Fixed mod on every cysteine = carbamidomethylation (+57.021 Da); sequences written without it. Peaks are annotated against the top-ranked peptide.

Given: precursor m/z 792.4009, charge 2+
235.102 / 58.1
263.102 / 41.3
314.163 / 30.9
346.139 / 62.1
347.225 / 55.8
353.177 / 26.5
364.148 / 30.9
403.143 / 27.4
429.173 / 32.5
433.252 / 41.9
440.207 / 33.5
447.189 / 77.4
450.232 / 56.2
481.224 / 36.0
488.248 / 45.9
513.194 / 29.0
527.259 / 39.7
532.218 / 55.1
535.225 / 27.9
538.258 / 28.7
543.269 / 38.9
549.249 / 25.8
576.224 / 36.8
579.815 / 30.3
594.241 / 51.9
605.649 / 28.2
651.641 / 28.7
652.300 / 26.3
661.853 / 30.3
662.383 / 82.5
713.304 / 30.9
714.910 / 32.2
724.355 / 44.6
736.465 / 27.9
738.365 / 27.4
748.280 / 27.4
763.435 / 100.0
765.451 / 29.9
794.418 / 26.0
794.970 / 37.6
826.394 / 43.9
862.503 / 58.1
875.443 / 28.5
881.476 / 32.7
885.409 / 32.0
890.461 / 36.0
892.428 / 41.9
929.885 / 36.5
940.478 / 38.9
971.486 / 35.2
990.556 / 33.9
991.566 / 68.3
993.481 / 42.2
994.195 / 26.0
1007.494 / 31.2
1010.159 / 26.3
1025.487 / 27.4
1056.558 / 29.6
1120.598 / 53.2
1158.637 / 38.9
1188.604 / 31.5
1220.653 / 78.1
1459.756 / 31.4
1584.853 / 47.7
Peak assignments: 347.225 -> y3 +LSK, 662.383 -> y6 +AML, 763.435 -> y7 +T, 862.503 -> y8 +V, 990.556 -> y9 +Q, 1220.653 -> y11 +TE, 263.102 -> b2 +N[Deamidated]F, 364.148 -> b3 +T, 594.241 -> b5 +TE, 346.139 -> b3-H2O, 447.189 -> b4-H2O, 576.224 -> b5-H2O
Hits:
  N[Deamidated]FTTEQVTAMLLSK (98%)
Modifications: deamidation on N1 | Monoisotopic mass: 1582.7913 Da | Intensity explained: 28% | Bonds covered: 7 of 13 | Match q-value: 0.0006 | Protein: Heat shock 70 kDa protein 4 (Hspa4, Q61316) | Position in protein: 111-124 | Measured neutral mass: 1582.787 Da

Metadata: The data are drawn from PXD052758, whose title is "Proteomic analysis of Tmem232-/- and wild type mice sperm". The sample was taken from Mus musculus. Conditions of this sample: material: sperm from caudal epididymis; time: 8 weeks old; multiplexed genotypes: Tmem232 knockout and wild type. Protease used: trypsin. MS/MS acquired on timsTOF Pro. Multiply charged fragments may be listed at their singly charged m/z, since the data were charge-deconvoluted.